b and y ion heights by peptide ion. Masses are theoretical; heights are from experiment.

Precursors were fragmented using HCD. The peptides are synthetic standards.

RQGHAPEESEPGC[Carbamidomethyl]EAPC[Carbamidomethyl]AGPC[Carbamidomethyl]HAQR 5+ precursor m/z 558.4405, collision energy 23
[385.171,273] y10 3+
[388.694,21] b7 2+
[408.850,39] y11 3+
[413.193,22] y7 2+
[425.862,39] b12 3+
[448.711,27] y8 2+
[453.215,24] b8 2+
[479.205,40] b13 3+
[496.731,44] b9 2+
[505.208,19] y13 3+
[522.220,67] b14 3+
[528.727,56] y9 2+
[545.899,56] b15 3+
[550.284,106] b5
[556.566,162] y15 3+
[561.252,589] b10 2+
[577.253,999] y10 2+
[578.250,278] b16 3+
[609.779,31] b11 2+
[612.772,172] y11 2+
[638.289,242] b12 2+
[677.293,162] y12 2+
[718.305,123] b13 2+
[768.357,21] y6
[782.826,214] b14 2+
[785.819,35] y14 2+
[818.344,93] b15 2+
[825.378,31] y7
[834.345,24] y15 2+
[835.343,19] y23 3+
[896.416,23] y8
[1121.497,25] b10

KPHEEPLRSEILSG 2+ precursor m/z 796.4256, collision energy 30
[163.071,71] y2
[226.155,289] b2
[276.155,36] y3
[363.214,69] b3
[492.257,51] b4
[494.272,8] b8 2+
[602.309,119] b10 2+
[621.299,97] b5
[658.852,159] b11 2+
[683.852,999] y12 2+
[715.394,285] b12 2+
[732.378,380] y13 2+
[758.910,110] b13 2+
[761.415,20] y7
[831.436,12] b7
[874.499,12] y8
[971.552,345] y9
[1100.595,225] y10
[1203.612,19] b10
[1229.637,289] y11
[1316.696,18] b11
[1366.696,209] y12
[1463.749,54] y13

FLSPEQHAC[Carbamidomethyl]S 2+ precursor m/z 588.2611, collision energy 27
[106.050,15] y1
[261.160,610] b2
[266.081,71] y2
[337.118,13] y3
[348.192,245] b3
[366.142,4] y6 2+
[414.669,364] y7 2+
[455.725,4] b8 2+
[458.185,430] y8 2+
[474.177,103] y4
[514.727,20] y9 2+
[535.740,19] b9 2+
[602.235,71] y5
[702.346,4] b6
[731.278,67] y6
[828.331,704] y7
[839.405,10] b7
[910.442,18] b8
[915.362,999] y8
[1028.447,47] y9

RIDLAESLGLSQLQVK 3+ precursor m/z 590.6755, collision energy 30
[147.113,334] y1
[244.166,163] y4 2+
[246.181,136] y2
[374.240,91] y3
[393.211,86] b7 2+
[487.324,166] y4
[498.303,148] b4
[569.341,321] b5
[615.382,144] y5
[698.383,381] b6
[702.414,804] y6
[785.415,737] b7
[815.499,186] y7
[872.520,999] y8
[898.499,194] b8
[955.521,687] b9

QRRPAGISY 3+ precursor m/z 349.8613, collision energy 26
[182.081,446] y1
[269.113,136] y2
[305.183,9] b5 2+
[333.693,265] b6 2+
[390.235,402] b7 2+
[433.751,999] b8 2+
[441.268,10] b3
[666.379,9] b6

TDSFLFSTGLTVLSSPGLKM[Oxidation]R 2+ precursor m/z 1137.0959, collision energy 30
[175.119,436] y1
[217.082,192] b2
[304.114,264] b3
[322.154,247] y2
[451.182,237] b4
[564.266,715] b5
[711.335,313] b6
[717.408,999] y6
[781.932,201] y15 2+
[804.440,486] y7
[855.466,634] y16 2+
[891.472,964] y8
[912.008,184] y17 2+
[1004.556,931] y9
[1029.059,381] y19 2+
[1069.520,211] b10
[1103.624,600] y10
[1204.672,959] y11
[1317.756,179] y12
[1374.777,939] y13
[1475.825,677] y14
[1562.857,753] y15
[1709.925,382] y16

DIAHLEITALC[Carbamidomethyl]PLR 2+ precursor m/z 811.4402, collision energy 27
[175.119,90] y1
[229.118,110] b2
[300.155,35] b3
[385.256,153] y3
[437.214,634] b4
[545.286,214] y4
[550.298,455] b5
[658.370,145] y5
[661.866,999] y11 2+
[667.842,27] b12 2+
[679.341,385] b6
[697.385,449] y12 2+
[729.408,212] y6
[753.927,100] y13 2+
[792.425,263] b7
[830.455,517] y7
[893.473,105] b8
[943.539,451] y8
[964.510,63] b9
[1072.582,940] y9
[1077.594,112] b10
[1185.666,739] y10
[1237.625,88] b11
[1322.725,108] y11
[1393.762,50] y12

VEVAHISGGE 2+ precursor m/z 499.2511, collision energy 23
[148.060,156] y1
[205.082,100] y2
[229.118,737] b2
[262.103,91] y3
[328.187,72] b3
[349.135,87] y4
[368.703,6] b7 2+
[385.196,42] y8 2+
[397.214,8] b8 2+
[399.224,13] b4
[425.725,33] b9 2+
[449.717,23] y9 2+
[462.219,44] y5
[536.283,56] b5
[599.278,55] y6
[649.367,105] b6
[670.315,219] y7
[736.399,134] b7
[769.384,999] y8
[793.420,72] b8
[850.442,167] b9
[898.427,226] y9

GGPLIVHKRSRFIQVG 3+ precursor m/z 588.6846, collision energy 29
[115.050,26] b2
[175.108,26] y2
[212.103,174] b3
[325.187,96] b4
[438.271,40] b5
[601.367,52] b11 2+
[614.357,172] y10 2+
[663.891,686] y11 2+
[720.433,999] y12 2+
[776.975,485] y13 2+
[795.473,172] b14 2+
[825.502,183] y14 2+

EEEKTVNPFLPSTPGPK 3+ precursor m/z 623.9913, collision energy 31
[147.113,68] y1
[244.166,34] y2
[259.092,28] b2
[301.187,20] y3
[342.190,220] y7 2+
[398.240,198] y4
[398.732,19] y8 2+
[415.698,42] b7 2+
[464.225,125] b8 2+
[499.287,35] y5
[586.320,59] y6
[683.372,999] y7
[796.456,185] y8
[830.389,213] b7
[862.430,24] b16 2+
[943.525,31] y9
[1040.578,28] y10
[1074.510,55] b9

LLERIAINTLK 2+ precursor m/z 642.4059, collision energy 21
[147.113,991] y1
[227.175,141] b2
[260.197,336] y2
[361.245,176] y3
[464.801,580] y8 2+
[475.287,178] y4
[512.811,856] b9 2+
[569.353,195] b10 2+
[625.403,170] b5
[696.440,243] b6
[772.493,157] y7
[809.524,300] b7
[923.567,241] b8
[1024.615,681] b9
[1137.699,999] b10

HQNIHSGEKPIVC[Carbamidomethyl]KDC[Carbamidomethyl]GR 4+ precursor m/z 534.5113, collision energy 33
[266.125,459] b2
[315.659,722] b5 2+
[392.171,631] y3
[398.165,335] y6 2+
[493.252,973] b4
[504.242,352] y8 2+
[507.198,653] y4
[516.255,402] b9 2+
[548.264,323] y14 3+
[552.768,440] y9 2+
[621.323,374] b11 2+
[630.311,260] b5
[635.293,634] y5
[635.302,634] b16 3+
[709.848,289] y12 2+
[753.364,999] y13 2+
[795.324,975] y6
[894.392,410] y7
[1104.529,631] y9

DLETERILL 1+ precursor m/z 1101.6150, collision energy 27
[514.371,243] y4
[744.352,185] b6
[744.461,323] y6
[857.436,114] b7
[970.520,257] b8
[986.588,999] y8

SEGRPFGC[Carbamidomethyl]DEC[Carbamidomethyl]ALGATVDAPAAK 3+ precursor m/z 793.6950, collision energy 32
[145.097,10] y3 2+
[147.113,50] y1
[217.082,143] b2
[218.150,134] y2
[274.103,15] b3
[289.187,46] y3
[386.240,999] y4
[430.204,199] b4
[446.193,30] b8 2+
[457.277,470] y5
[503.706,100] b9 2+
[527.257,16] b5
[568.227,183] b10 2+
[572.304,379] y6
[648.243,165] b11 2+
[671.372,242] y7
[674.326,114] b6
[683.761,220] b12 2+
[731.347,57] b7
[740.303,55] b13 2+
[768.814,47] b14 2+
[772.420,381] y8
[804.333,35] b15 2+
[843.457,222] y9
[891.378,96] b8
[900.479,963] y10
[1006.405,167] b9
[1013.563,228] y11
[1084.600,69] y12
[1135.447,187] b10
[1244.630,26] y13
[1295.478,50] b11
[1366.515,171] b12
[1479.599,29] b13
[1536.621,19] b14